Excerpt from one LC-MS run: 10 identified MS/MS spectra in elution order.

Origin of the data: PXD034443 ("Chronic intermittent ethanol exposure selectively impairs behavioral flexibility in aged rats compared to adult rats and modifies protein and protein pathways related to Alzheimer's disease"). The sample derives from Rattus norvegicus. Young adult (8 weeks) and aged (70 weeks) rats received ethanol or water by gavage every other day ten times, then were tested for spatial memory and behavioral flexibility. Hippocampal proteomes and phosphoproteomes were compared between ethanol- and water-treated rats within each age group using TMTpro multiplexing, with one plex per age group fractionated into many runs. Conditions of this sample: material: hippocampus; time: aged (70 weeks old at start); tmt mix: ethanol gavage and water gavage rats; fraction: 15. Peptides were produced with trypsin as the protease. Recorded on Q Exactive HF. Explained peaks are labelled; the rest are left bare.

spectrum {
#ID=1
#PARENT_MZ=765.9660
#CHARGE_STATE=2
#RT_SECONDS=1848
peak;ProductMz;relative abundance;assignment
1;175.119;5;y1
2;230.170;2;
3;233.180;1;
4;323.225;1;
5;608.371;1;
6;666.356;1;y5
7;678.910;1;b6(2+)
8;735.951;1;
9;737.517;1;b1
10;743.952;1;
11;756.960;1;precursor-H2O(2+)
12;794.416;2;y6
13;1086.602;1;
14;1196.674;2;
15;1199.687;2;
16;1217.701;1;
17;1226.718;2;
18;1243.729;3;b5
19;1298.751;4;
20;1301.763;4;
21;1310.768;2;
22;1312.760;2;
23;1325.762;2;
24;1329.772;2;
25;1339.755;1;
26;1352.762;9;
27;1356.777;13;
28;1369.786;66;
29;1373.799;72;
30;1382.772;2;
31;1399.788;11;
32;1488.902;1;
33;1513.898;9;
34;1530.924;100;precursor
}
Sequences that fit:
* [TMTpro]-K[TMTpro]QTNYLR (probable)

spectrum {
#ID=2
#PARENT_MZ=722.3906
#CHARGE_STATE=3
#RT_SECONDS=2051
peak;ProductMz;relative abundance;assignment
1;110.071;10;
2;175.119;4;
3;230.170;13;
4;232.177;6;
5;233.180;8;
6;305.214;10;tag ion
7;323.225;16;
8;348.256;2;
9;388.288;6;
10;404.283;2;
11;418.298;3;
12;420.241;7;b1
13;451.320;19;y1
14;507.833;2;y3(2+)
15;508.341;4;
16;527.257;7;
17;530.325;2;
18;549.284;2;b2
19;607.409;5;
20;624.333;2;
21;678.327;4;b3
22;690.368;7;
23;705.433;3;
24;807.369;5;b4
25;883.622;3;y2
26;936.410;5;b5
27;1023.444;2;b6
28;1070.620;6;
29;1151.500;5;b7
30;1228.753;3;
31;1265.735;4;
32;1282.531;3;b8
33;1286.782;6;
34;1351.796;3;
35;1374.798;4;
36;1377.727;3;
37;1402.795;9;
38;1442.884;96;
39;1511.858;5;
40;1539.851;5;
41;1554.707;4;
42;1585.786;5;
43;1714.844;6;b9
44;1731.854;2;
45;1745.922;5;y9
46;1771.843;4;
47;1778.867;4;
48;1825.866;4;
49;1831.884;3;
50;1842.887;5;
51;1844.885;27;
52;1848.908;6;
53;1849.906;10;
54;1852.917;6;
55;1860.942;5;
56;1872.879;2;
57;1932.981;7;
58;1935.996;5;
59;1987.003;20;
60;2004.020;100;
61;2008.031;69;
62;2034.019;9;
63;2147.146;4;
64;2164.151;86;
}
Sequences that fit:
* [TMTpro]-DEEEESQMK[TMTpro]K[TMTpro] (probable)

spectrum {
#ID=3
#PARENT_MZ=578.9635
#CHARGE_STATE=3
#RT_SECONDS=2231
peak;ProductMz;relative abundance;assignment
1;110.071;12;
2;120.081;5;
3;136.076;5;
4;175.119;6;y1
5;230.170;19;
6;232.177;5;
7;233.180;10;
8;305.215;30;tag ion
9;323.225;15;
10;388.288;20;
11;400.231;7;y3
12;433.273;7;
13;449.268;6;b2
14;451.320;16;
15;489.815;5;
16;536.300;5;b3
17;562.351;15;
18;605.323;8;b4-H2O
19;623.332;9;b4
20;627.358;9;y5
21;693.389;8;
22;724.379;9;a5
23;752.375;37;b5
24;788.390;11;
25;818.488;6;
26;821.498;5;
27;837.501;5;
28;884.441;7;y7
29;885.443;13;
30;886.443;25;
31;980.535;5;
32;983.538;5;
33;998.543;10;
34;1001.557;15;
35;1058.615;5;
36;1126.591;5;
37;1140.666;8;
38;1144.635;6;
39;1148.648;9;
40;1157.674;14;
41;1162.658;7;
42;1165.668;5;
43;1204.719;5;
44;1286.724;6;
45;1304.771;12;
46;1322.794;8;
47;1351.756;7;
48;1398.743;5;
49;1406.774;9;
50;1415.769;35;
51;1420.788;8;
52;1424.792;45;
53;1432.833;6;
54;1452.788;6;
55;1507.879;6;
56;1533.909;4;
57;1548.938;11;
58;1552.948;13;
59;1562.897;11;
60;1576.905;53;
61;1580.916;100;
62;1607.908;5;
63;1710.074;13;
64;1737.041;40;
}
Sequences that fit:
* [TMTpro]-GSSSEVPC[Carbamidomethyl]NLPQR (probable)

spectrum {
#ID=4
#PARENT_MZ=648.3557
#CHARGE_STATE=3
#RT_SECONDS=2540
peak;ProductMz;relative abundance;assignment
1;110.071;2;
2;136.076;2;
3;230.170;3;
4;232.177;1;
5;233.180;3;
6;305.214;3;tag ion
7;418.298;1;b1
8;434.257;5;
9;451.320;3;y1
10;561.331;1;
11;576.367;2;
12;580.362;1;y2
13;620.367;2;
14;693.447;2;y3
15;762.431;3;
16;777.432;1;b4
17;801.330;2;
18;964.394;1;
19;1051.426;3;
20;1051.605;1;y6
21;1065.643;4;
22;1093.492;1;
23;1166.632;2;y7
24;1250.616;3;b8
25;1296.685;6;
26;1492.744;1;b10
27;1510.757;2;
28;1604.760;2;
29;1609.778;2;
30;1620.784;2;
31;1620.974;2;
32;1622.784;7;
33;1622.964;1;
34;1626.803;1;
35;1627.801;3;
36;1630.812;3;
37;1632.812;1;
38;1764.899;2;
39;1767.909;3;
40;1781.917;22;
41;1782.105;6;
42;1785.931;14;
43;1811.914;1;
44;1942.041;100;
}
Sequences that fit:
* [TMTpro]-LTEEDRSDLEK[TMTpro] (probable)
Probable second peptide in the scan: [TMTpro]-ASADLMSYC[Carbamidomethyl]EEHAR, 3+, precursor 648.63. Ions: b5 762.431, y6 801.330, y7 964.394, y8 1051.426

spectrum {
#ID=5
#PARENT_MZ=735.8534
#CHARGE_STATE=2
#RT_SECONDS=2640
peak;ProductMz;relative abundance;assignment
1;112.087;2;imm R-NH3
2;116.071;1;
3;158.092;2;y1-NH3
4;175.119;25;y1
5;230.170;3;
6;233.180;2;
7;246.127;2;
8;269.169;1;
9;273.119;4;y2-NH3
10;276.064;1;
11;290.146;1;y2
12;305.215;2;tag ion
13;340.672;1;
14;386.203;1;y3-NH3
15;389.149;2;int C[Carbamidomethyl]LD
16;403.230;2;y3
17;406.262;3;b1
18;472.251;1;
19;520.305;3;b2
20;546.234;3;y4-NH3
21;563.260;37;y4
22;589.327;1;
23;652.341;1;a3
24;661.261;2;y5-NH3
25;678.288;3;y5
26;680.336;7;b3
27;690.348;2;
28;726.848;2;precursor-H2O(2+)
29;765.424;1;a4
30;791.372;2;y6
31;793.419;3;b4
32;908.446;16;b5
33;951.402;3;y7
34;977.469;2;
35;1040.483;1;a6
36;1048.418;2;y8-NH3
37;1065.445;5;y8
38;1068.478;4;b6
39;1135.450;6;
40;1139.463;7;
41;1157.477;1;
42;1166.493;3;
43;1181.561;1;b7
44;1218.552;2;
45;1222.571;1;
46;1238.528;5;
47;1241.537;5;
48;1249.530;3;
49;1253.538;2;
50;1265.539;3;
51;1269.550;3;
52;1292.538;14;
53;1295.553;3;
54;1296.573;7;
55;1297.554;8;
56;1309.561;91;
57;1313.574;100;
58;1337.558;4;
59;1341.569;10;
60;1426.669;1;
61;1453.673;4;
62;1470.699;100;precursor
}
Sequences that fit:
* [TMTpro]-TNC[Carbamidomethyl]LDC[Carbamidomethyl]LDR (confident)

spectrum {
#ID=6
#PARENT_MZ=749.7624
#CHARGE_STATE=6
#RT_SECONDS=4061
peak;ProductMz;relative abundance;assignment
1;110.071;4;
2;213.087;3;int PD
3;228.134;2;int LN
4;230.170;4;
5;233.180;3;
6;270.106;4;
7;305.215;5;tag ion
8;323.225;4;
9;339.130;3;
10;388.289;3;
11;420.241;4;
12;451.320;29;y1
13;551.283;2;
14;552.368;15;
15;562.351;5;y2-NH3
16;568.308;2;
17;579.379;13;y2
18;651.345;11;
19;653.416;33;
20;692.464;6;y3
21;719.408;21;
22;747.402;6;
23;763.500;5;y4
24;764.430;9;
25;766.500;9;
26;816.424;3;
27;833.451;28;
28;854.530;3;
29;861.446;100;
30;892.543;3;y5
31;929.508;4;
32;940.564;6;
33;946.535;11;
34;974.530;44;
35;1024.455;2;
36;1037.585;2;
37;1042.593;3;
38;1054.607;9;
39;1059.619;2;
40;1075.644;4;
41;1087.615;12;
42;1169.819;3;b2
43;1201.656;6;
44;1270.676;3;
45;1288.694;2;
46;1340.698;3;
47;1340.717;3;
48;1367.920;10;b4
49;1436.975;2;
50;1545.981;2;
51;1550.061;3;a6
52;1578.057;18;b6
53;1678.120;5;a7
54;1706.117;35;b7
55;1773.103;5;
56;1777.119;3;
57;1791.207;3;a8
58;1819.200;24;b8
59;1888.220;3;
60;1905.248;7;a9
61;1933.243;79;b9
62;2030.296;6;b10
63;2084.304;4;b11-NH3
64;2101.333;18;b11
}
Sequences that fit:
* [TMTpro]-K[TMTpro]K[TMTpro]PTPIQLNPAPDGSAVNGTSSAETNLEALQK[TMTpro] (probable)

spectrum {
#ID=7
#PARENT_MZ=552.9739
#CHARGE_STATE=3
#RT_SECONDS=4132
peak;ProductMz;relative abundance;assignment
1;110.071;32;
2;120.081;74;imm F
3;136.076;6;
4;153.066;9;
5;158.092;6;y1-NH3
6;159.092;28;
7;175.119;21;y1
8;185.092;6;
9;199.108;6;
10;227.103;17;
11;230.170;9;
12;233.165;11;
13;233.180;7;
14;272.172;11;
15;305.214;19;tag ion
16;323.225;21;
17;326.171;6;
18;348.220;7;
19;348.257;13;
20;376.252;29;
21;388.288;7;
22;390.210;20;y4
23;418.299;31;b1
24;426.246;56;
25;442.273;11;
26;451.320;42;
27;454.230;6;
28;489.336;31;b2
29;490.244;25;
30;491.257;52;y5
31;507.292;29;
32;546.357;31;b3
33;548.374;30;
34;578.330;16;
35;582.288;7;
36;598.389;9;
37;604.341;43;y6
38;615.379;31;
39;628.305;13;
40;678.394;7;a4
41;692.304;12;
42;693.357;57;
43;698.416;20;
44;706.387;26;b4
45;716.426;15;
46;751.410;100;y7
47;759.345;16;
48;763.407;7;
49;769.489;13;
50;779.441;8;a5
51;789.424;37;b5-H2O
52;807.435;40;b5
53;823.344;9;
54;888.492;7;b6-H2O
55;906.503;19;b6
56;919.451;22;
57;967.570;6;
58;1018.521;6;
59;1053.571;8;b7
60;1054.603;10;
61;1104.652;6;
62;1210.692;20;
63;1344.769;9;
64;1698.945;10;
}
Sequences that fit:
* [TMTpro]-LAGC[Carbamidomethyl]TVFITGASR (confident)

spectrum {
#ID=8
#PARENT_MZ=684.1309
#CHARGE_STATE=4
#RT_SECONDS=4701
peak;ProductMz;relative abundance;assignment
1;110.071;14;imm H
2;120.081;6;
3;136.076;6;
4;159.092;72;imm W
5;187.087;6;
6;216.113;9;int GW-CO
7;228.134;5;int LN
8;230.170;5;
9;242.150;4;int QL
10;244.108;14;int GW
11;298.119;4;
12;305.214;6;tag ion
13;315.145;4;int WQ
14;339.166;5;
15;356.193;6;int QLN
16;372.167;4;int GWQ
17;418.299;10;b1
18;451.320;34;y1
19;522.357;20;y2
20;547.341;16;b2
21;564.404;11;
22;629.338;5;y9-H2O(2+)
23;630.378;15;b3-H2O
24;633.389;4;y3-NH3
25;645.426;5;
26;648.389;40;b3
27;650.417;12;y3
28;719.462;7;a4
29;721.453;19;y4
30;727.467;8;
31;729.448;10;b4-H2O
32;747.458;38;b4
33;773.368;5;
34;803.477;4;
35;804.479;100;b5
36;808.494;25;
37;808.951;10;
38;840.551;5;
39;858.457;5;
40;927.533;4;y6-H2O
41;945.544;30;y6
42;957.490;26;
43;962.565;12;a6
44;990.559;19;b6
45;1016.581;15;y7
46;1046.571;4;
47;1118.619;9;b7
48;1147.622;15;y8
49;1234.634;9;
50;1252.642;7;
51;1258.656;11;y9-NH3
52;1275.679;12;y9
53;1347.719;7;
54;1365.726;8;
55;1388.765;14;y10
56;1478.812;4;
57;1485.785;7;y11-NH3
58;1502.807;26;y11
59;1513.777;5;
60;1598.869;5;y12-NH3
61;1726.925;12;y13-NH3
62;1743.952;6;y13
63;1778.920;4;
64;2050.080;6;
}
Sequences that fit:
* [TMTpro]-LETVGWQLNLQMAHSAQAK[TMTpro] (confident)

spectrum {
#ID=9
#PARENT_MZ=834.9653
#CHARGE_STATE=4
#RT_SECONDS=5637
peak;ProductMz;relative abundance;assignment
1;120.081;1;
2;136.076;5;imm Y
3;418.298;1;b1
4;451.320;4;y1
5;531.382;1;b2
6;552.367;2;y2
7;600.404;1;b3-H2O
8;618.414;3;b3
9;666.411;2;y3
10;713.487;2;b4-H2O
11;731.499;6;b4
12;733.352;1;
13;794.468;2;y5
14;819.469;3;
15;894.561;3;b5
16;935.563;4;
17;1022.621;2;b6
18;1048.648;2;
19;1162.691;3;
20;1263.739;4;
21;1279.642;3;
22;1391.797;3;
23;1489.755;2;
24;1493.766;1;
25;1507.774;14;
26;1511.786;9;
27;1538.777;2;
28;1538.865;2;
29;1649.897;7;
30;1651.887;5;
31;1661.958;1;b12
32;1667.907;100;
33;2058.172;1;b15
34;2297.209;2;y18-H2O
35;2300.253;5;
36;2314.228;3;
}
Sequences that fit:
* [TMTpro]-LLSLYQPDLASRPWIQDIEGANTK[TMTpro] (confident)

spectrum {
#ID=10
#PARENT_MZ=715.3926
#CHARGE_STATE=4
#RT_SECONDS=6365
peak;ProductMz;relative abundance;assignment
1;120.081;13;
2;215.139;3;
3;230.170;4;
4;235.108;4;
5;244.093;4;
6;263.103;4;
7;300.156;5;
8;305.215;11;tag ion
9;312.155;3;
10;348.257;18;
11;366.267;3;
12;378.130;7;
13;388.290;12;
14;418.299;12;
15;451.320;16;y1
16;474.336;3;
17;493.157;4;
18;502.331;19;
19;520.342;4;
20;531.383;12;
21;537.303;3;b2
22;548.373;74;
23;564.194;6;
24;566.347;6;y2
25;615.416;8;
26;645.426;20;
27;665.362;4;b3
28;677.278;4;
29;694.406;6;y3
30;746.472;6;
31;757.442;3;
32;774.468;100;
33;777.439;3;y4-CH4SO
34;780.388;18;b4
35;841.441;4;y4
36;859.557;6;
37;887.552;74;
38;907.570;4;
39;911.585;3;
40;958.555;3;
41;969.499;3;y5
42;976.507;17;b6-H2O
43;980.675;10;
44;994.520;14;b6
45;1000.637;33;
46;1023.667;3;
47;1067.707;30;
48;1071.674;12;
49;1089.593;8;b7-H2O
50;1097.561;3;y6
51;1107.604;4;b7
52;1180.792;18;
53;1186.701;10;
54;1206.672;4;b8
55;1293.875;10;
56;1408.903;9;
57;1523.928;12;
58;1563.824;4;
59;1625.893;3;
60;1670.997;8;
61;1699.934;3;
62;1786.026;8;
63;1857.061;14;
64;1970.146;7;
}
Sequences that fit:
* [TMTpro]-TMQDITLVVETLLQQM[Oxidation]QDK[TMTpro] (probable)